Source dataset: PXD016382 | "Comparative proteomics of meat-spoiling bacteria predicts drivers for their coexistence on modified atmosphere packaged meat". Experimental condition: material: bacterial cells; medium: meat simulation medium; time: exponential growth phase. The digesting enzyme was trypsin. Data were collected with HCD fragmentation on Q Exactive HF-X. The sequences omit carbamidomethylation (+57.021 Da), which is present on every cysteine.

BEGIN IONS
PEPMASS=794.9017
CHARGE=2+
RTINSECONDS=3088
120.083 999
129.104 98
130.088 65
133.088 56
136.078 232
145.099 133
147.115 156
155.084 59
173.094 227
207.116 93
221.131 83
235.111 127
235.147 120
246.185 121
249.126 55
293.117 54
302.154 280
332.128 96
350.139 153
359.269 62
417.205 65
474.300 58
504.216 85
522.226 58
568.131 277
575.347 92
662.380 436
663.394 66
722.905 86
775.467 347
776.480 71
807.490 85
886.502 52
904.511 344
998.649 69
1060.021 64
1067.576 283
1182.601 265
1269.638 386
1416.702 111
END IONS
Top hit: ATFSDYEISTDIVK
Reliability: 0.99
Also possible: none in contention
Modifications: none | Formula: C71H109N15O26 | Monoisotopic mass: 1587.7668 Da | Precursor mass error: +13.9 ppm | Explained intensity: 86% | Bond coverage: 12 of 13
Peak labels:
120.08 imm F
129.10 y1-H2O
130.09 y1-NH3
136.08 imm Y
145.10 a2
147.12 y1
155.08 b2-H2O
173.09 b2
207.12 int. FS-CO
221.13 int. TF-CO
235.11 int. FS
246.19 y2
249.13 int. TF
293.12 int. YE
302.15 b3-H2O
332.13 int. FSD-H2O
350.14 int. FSD
359.27 y3
417.21 int. ISTD
474.30 y4
504.22 b5-H2O
522.23 b5
575.35 y5
662.38 y6
775.47 y7
886.50 y8-H2O
904.51 y8
1067.58 y9
1182.60 y10
1269.64 y11
1416.70 y12